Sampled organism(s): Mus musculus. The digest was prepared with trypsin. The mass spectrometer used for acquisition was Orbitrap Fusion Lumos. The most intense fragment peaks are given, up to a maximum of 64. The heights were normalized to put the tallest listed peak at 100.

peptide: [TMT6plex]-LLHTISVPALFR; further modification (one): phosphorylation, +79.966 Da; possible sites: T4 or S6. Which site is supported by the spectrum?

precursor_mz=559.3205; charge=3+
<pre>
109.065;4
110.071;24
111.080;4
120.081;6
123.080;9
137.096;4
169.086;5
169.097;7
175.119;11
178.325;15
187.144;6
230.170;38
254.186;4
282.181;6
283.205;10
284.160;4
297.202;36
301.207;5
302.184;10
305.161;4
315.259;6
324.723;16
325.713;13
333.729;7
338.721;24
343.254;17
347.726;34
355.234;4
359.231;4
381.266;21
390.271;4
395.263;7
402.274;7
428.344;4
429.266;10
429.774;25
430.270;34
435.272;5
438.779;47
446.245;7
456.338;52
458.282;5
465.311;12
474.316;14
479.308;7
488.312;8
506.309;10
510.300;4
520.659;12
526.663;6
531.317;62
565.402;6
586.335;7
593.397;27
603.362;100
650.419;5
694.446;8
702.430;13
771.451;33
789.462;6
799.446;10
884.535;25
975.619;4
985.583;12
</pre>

The observation of b4²⁺ at 347.726 and b4 at 694.446 is consistent with S6 and inconsistent with T4. The modification is placed on S6, which gives [TMT6plex]-LLHTIS[Phospho]VPALFR.

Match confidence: high, 98%
Annotation: immonium H (110.071); immonium F (120.081); int PA (169.097); y1 (175.119); intact tag (230.170); int PAL (282.181); b3²⁺ (297.202); y5²⁺ (302.184); y2-NH3 (305.161); a1 (315.259); b4-H2O²⁺ (338.721); b1 (343.254); b4²⁺ (347.726); b5-H2O²⁺ (395.263); a2 (428.344); y3 (435.272); b6-H3PO4²⁺ (438.779); b2 (456.338); b7-H3PO4²⁺ (488.312); y4 (506.309); prec-H3PO4³⁺ (526.663); a3 (565.402); y5-NH3 (586.335); b3 (593.397); y5 (603.362); b4 (694.446); y6 (702.430); y7-H3PO4 (771.451); y8-H3PO4 (884.535); b7-H3PO4 (975.619); y9-H3PO4 (985.583)